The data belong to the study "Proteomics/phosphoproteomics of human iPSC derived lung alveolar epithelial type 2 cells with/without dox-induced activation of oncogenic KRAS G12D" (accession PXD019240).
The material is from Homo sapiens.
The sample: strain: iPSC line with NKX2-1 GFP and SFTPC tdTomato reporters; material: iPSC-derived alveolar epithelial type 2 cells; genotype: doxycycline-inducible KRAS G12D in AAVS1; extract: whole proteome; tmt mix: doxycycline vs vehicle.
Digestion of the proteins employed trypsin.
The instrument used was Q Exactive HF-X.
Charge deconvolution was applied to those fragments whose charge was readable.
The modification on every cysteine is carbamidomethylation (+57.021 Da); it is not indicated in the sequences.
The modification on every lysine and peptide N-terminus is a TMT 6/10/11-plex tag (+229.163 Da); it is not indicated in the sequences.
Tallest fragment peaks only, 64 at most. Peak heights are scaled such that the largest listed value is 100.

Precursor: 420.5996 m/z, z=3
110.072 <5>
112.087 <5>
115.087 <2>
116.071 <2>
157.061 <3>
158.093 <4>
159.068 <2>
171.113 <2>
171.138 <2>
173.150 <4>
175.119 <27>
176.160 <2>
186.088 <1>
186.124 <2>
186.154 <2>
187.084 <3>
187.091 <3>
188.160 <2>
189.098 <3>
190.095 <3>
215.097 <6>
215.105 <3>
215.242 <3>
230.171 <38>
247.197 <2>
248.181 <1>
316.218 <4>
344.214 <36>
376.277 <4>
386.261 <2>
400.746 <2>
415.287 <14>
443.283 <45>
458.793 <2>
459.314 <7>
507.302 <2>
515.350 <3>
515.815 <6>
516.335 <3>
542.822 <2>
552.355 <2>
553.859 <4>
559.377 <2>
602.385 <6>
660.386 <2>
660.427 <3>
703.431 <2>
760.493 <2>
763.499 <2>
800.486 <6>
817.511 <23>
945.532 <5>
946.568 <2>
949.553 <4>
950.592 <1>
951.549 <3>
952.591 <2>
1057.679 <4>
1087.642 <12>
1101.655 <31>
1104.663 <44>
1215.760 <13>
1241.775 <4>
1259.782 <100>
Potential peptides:
1) NVPTSKR: probable
Chemical formula: C49[13C]8H100N14[15N]2O15
Calculated monoisotopic mass: 1258.7763 Da
Error: +0.5 ppm
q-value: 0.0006
From protein: Small ribosomal subunit protein uS9m (MRPS9, P82933)
Residues: 60-66
Order taken from the database: P3-K6
Annotated peaks: 175.119 -> y1, 817.511 -> y5, 458.793 -> y6²⁺, 344.214 -> b1, 443.283 -> b2, 158.093 -> y1-NH3, 515.350 -> y2-NH3, 602.385 -> y3-NH3, 703.431 -> y4-NH3, 800.486 -> y5-NH3, 400.746 -> y5-NH3²⁺, 316.218 -> a1, 415.287 -> a2, 1259.782 -> precursor, 112.087 -> immonium R-NH3, 230.171 -> intact tag